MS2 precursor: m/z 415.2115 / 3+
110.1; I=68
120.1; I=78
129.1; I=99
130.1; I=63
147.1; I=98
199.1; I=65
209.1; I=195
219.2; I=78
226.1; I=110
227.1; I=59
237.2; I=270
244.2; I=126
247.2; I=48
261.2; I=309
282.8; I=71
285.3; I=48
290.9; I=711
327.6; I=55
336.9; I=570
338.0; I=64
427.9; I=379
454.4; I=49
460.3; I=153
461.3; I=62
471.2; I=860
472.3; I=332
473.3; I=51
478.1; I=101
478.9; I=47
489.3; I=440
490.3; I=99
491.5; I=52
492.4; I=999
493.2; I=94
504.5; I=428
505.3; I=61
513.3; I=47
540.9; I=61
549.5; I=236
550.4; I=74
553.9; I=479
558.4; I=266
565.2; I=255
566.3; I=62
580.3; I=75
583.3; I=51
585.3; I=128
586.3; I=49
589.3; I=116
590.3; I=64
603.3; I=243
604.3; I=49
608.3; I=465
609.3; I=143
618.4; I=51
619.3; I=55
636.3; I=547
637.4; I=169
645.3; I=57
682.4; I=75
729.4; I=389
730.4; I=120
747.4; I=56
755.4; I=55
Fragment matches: y1 147.1 | y2 261.2 | y4 489.3 | y5 636.3 | y8²⁺ 504.5 | y9²⁺ 553.9 | b2 237.2 | b4 471.2 | b5 608.3 | b6 755.4 | b7²⁺ 427.9 | b8²⁺ 492.4 | b9²⁺ 549.5 | y1-H2O 129.1 | y2-NH3 244.2 | y5-H2O 618.4 | y5-NH3 619.3 | b2-H2O 219.2 | a2 209.1 | imm(F) 120.1 | b4 M+1 472.3 | y4 M+1 490.3 | b5 M+1 609.3 | y5 M+1 637.4
Best candidate: HVYAHFVENK, probability 0.99
Molecular formula: C58H82N16O15
Calculated mass: 1242.6146 Da
Precursor error: -1.5 ppm
Intensity explained: 59%
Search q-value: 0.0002
Protein: Nicotinate-nucleotide adenylyltransferase (Bd2547, Q6MK64)
Protein's organism: Bdellovibrio bacteriovorus
Residues whose order the peaks leave open: Y3-A4

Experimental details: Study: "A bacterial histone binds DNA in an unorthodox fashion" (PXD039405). Conditions of this sample: organism: Bdellovibrio bacteriovorus; material: cells; extract: sucrose gradient top fraction (soluble cytosolic proteins); method: LTQ Orbitrap Velos, CID, 120 min stepped gradient. Cleavage enzyme: trypsin. Fragmentation mode: CID. Low-resolution MS/MS; allow 0.5 m/z on fragment masses.